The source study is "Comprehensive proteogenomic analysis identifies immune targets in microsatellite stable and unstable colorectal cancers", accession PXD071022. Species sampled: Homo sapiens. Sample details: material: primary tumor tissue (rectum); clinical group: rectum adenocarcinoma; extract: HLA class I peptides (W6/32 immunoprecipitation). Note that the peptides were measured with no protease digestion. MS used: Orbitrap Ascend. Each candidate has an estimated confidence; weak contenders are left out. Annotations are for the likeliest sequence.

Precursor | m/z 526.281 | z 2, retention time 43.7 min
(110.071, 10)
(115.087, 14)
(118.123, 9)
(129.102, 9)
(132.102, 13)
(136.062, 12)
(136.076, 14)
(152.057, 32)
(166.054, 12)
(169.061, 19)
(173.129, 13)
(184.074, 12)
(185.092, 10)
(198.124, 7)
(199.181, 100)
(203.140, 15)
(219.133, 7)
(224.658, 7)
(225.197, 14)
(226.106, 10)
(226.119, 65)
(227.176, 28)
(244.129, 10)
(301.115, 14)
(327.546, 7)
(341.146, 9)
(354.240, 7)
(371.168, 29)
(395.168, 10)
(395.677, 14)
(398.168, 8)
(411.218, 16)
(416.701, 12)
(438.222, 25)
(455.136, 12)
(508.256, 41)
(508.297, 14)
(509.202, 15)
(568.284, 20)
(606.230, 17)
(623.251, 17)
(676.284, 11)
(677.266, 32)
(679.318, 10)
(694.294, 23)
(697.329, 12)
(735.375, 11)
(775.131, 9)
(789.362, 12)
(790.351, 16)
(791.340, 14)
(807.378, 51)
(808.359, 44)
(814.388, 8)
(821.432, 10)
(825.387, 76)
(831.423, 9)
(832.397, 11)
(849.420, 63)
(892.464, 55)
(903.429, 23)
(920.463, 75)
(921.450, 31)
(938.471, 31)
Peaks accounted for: y1+ (132.102), y2+ (203.140), y5+ (568.284), y6+ (697.329), y7+ (825.387), y8+ (938.471), b2+ (227.176), b6+ (735.375), b7+ (849.420), b8+ (920.463), y6-H2O+ (679.318), y7-H2O+ (807.378), y7-NH3+ (808.359), y8-NH3+ (921.450), b7-NH3+ (832.397), b7-NH3++ (416.701), b8-NH3+ (903.429), a2+ (199.181), a7+ (821.432), a8+ (892.464), internal QEH (395.168), internal LQEH (508.256), imm H (110.071)
Peptide candidates:
1. LLQEHNNAL (prob. 0.99)
PTMs: none
Theoretical neutral mass: 1050.5458 Da
Intensity explained: 55%
Backbone bonds with an ion: 7 of 8
Protein: Optineurin (OPTN, Q96CV9)
Protein positions: 396-404
Observed mass: 1050.547 Da
Order taken from the database: H5-N6